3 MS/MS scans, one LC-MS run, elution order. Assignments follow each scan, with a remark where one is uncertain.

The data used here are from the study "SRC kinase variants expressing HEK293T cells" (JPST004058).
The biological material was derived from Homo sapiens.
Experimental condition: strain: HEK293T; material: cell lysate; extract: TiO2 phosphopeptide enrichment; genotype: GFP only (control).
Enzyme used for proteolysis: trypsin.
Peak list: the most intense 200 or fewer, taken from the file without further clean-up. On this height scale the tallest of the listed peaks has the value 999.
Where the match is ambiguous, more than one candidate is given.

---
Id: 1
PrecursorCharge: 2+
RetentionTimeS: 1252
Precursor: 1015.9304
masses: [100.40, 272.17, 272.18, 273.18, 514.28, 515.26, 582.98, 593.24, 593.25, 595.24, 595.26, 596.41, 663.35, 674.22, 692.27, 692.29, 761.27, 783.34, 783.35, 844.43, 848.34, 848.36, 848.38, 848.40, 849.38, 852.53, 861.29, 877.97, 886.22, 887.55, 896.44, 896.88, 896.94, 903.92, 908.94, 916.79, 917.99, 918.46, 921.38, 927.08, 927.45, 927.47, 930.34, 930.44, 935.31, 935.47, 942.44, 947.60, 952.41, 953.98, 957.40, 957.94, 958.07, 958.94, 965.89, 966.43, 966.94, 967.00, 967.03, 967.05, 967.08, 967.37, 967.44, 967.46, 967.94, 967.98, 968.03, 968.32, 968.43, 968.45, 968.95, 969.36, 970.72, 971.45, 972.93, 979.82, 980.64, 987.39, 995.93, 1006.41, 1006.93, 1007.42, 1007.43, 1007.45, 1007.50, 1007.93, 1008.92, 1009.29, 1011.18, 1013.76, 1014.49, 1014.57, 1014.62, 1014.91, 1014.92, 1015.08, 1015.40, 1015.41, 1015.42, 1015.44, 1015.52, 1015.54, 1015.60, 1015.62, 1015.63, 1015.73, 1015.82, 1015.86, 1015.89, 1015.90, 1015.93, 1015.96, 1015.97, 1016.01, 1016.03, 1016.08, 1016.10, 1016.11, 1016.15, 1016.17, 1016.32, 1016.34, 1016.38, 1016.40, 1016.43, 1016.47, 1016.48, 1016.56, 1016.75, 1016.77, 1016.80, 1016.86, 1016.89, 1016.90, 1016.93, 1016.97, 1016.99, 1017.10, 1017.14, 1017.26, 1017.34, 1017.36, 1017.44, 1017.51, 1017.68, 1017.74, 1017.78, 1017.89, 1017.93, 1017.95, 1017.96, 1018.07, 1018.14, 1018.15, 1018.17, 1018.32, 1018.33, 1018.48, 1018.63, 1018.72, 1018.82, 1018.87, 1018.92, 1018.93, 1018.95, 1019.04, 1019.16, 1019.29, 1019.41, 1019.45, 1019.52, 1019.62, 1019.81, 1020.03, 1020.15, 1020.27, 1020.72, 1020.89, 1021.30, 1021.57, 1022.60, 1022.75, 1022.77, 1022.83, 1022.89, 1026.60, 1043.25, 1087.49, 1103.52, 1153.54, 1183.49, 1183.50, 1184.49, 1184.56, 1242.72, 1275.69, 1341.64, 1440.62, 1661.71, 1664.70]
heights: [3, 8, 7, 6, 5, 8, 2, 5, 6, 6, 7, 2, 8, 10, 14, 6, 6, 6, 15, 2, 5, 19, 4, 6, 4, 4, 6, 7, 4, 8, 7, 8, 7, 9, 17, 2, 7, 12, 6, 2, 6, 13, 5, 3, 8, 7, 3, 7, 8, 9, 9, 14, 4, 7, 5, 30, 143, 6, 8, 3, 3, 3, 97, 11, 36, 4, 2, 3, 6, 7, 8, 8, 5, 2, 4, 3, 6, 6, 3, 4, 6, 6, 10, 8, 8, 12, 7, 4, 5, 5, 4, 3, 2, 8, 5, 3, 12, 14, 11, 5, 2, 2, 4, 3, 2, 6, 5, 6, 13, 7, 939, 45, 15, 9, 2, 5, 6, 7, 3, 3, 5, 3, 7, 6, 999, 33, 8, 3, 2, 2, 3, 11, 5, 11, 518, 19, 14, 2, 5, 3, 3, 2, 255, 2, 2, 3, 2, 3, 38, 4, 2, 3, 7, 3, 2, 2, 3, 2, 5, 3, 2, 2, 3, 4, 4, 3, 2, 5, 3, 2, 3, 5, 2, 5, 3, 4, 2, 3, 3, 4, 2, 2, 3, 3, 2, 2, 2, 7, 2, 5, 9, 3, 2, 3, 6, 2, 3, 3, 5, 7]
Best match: AGLGS(+79.97)PERPPKTS(+79.97)PGS(+79.97)PR - 45%; AGLGS(+79.97)PERPPKT(+79.97)SPGS(+79.97)PR - 5%
These differ only in where the modification sits.
Precursor neutral mass: 2029.846 Da
Ions assigned (best match): [(272.17, "y(2)"), (593.24, "y(5)"), (692.27, "b(7)"), (783.34, "y(13)++"), (848.36, "b(8)"), (861.29, "y(7)"), (966.94, "precursor-H3PO4++"), (1006.93, "precursor-H2O++"), (1007.43, "precursor-H2O++ isotope"), (1007.93, "precursor-H2O++ 2nd isotope"), (1015.93, "precursor++"), (1153.54, "b(11)-NH3"), (1183.49, "y(10)"), (1184.49, "y(10) isotope"), (1661.71, "b(16)-H3PO4")]

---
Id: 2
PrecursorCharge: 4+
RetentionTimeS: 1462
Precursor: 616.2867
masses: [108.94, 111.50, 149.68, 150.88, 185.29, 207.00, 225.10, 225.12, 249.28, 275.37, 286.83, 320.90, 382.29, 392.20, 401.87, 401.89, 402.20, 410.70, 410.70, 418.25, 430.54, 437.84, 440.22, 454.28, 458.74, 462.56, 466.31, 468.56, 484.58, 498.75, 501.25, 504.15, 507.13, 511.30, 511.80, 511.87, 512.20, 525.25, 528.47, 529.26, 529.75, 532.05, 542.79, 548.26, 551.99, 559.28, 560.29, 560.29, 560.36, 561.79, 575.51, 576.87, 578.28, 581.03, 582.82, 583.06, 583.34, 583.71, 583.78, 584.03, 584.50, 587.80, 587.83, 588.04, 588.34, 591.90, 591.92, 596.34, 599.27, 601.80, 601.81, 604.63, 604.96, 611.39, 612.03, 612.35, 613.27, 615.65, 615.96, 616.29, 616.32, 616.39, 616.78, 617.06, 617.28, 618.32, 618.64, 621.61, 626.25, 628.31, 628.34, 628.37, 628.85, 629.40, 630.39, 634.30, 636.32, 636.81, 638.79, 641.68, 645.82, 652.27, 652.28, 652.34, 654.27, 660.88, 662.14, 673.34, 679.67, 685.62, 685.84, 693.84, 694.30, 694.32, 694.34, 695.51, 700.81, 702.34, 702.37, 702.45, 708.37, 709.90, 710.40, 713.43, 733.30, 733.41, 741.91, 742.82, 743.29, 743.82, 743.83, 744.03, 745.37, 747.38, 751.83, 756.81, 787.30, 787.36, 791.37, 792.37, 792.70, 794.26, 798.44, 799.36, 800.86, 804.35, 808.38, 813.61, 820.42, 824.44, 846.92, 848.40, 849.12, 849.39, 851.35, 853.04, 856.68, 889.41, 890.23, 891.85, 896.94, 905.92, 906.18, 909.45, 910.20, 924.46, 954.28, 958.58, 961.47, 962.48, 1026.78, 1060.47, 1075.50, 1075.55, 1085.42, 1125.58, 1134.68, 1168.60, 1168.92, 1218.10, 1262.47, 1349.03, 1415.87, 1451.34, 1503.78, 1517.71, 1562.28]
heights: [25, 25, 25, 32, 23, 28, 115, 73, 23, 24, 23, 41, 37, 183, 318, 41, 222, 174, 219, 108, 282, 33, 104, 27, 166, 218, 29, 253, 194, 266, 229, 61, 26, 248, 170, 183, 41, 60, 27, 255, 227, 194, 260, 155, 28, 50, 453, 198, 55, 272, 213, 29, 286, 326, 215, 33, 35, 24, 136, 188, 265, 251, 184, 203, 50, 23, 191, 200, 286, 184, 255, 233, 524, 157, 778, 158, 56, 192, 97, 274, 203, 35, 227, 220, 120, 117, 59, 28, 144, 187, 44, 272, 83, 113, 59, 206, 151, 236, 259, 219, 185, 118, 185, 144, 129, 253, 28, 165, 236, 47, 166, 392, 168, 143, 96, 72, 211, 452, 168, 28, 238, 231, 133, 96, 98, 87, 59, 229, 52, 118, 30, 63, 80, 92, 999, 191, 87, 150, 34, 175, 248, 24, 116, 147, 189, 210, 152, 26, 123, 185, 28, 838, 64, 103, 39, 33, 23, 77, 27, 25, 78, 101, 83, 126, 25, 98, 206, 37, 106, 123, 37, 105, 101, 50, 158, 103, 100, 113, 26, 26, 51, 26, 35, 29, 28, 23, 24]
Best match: SGTT(+79.97)PKPVINST(+79.97)PGRT(+79.97)PLRDK - 20%; S(+79.97)GTTPKPVINST(+79.97)PGRT(+79.97)PLRDK - 10%
These differ only in where the modification sits.
Precursor neutral mass: 2461.118 Da
Ions assigned (best match): [(418.25, "y(3)"), (511.30, "y(9)-H3PO4++"), (511.80, "y(9)-H3PO4++ isotope"), (529.26, "b(10)-H2O++"), (529.75, "b(10)-NH3++"), (548.26, "int(RT(+79.97)PL)"), (560.29, "y(9)++"), (601.81, "y(10)-H3PO4++"), (612.03, "precursor-NH3++++"), (616.29, "precursor++++"), (628.37, "y(5)"), (652.27, "b(6)"), (694.30, "y(11)++"), (702.34, "y(12)-H3PO4++"), (742.82, "y(12)-NH3++"), (791.37, "y(6)-H2O"), (792.37, "y(20)+++"), (799.36, "y(13)-NH3++"), (848.40, "b(8)"), (896.94, "y(15)-H2O++"), (905.92, "y(15)++"), (961.47, "b(9)"), (1075.50, "b(10)")]

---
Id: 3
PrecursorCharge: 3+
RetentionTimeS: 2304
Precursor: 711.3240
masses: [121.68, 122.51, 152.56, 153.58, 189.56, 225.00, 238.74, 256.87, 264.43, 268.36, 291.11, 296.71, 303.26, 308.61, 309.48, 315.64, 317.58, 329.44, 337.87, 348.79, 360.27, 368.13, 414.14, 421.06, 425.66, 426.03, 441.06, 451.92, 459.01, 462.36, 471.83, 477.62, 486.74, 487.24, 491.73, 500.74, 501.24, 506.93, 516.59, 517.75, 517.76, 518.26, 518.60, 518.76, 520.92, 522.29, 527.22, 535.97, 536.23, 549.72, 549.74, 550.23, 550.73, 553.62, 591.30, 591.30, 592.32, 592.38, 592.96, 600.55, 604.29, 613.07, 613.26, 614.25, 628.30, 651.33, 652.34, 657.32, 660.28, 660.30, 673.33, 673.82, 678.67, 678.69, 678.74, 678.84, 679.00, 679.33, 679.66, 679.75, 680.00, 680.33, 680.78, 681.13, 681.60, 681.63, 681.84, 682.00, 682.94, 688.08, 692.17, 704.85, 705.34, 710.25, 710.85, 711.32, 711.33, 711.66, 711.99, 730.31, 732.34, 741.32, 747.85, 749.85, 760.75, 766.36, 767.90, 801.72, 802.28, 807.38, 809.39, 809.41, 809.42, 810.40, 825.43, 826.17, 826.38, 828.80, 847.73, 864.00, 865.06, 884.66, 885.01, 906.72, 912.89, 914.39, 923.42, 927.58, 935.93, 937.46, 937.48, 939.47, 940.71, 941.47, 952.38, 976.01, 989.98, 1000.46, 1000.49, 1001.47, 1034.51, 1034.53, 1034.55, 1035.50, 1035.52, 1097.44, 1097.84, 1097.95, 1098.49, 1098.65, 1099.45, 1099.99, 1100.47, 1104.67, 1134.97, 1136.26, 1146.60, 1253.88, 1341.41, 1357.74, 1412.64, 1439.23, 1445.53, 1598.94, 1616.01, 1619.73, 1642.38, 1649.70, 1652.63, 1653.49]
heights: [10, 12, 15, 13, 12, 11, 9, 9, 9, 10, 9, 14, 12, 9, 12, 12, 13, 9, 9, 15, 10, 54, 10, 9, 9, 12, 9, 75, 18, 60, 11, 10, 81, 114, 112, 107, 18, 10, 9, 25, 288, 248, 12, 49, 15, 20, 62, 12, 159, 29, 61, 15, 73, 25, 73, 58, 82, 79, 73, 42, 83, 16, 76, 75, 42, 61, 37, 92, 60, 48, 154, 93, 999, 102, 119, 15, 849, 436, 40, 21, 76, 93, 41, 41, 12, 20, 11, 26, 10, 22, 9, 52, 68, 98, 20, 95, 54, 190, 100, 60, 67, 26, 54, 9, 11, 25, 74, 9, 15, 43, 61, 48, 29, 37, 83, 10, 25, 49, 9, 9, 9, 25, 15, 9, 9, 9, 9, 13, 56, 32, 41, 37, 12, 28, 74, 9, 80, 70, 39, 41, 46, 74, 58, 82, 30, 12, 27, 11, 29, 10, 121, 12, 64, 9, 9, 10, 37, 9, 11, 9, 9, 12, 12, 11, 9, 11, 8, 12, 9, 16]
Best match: S(+79.97)SLDDKPQFPGASAEFIDK - 75%; SS(+79.97)LDDKPQFPGASAEFIDK - 25%
These differ only in where the modification sits.
Organism: Homo sapiens
Precursor neutral mass: 2130.950 Da
Ions assigned (best match): [(500.74, "b(9)-H3PO4++"), (501.24, "b(9)-H3PO4++ isotope"), (517.76, "y(10)++"), (518.26, "y(10)++ isotope"), (518.76, "y(10)++ 2nd isotope"), (522.29, "y(4)"), (549.74, "b(9)++"), (591.30, "y(11)++"), (628.30, "b(6)-H3PO4"), (651.33, "y(5)"), (678.67, "precursor-H3PO4+++"), (705.34, "y(6)-NH3"), (711.32, "precursor+++"), (711.66, "precursor+++ isotope"), (711.99, "precursor+++ 2nd isotope"), (741.32, "b(14)++"), (767.90, "y(14)++"), (809.41, "y(7)"), (825.43, "y(15)++"), (935.93, "b(17)++"), (937.46, "y(9)"), (939.47, "y(17)++"), (1000.46, "b(9)-H3PO4"), (1001.47, "b(9)-H3PO4 isotope"), (1034.51, "y(10)")]